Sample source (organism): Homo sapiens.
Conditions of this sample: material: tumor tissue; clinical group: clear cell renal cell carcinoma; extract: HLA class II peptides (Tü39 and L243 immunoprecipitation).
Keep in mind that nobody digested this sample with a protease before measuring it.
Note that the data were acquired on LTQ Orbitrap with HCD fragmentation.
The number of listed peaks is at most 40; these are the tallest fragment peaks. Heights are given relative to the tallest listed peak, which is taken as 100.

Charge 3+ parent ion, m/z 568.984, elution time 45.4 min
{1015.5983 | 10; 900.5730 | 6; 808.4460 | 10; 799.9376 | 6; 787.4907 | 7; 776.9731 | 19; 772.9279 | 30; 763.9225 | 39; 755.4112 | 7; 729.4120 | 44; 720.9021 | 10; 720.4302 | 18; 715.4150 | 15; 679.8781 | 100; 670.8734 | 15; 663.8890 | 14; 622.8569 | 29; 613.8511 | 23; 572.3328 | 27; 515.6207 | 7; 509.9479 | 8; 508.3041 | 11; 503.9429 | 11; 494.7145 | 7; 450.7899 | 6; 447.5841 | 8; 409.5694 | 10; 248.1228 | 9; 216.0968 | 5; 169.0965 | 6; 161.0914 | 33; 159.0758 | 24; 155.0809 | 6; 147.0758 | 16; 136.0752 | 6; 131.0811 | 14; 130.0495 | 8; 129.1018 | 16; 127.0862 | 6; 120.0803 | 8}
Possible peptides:
- KKRNFILDQTNVSAA, 0.99
Share of listed intensity explained: 74% | Backbone bonds with an ion: 10 of 14 | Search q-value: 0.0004 | From protein: Heterogeneous nuclear ribonucleoprotein U (HNRNPU, Q00839) | Protein positions: 573-587 | Observed mass: 1703.930 Da | Order not shown by the fragments: R3-I6
Fragment matches: 120.08 is imm. F, 129.10 is b2^2, 131.08 is SA-CO internal, 159.08 is SA internal, 161.09 is y2, 216.10 is TN internal, 248.12 is y3, 450.79 is b7^2, 508.30 is b8^2, 572.33 is b9^2, 613.85 is b10-H2O^2, 622.86 is b10^2, 670.87 is b11-H2O^2, 679.88 is b11^2, 720.90 is b12-NH3^2, 729.41 is b12^2, 763.92 is b13-H2O^2, 772.93 is b13^2, 787.49 is b6, 799.94 is b14-NH3^2, 808.45 is b14^2, 900.57 is b7, 1015.60 is b8